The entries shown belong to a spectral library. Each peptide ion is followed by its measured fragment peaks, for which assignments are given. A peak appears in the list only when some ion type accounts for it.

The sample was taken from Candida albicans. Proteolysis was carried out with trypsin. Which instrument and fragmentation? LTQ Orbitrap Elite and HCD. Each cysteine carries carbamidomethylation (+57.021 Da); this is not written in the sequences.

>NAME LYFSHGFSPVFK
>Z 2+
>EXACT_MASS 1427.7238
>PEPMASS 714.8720
|m/z|Abund|annotation|
|-----|-----|-----|
|110.072|43|immonium H|
|120.082|100|immonium F|
|129.103|48|y1-H2O|
|130.087|27|y1-NH3|
|136.077|66|immonium Y|
|147.114|46|y1|
|169.134|5|int(PV-CO)|
|185.093|6|int(SP)|
|197.130|6|int(PV)|
|225.100|8|int(SH)|
|235.108|5|int(FS)|
|249.161|40|a2|
|276.172|6|y2-H2O|
|277.156|25|b2|
|294.183|37|y2|
|429.191|6|int(FSHG)|
|459.748|12|y8 2+|
|490.307|13|y4|
|503.265|6|y9 2+|
|576.799|7|y10 2+|
|781.432|19|y7|
|918.489|9|y8|
|921.428|7|b8-H2O|
|939.440|9|b8|
|1005.521|8|y9|
|1135.569|7|b10|
|1152.590|6|y10|
END
How sure: very high, 99%

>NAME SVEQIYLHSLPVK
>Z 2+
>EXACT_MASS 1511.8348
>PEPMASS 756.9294
|m/z|Abund|annotation|
|-----|-----|-----|
|101.072|18|immonium Q|
|102.056|15|immonium E|
|110.072|27|immonium H|
|129.103|42|y1-H2O|
|130.087|23|y1-NH3|
|136.077|100|immonium Y|
|147.114|47|y1|
|159.114|52|a2|
|187.109|32|b2|
|316.154|11|b3|
|343.236|26|y3|
|444.211|12|b4|
|543.353|7|y5|
|557.291|14|b5|
|680.420|11|y6|
|956.565|21|y8|
|1069.655|9|y9|
END
How sure: very high, 99%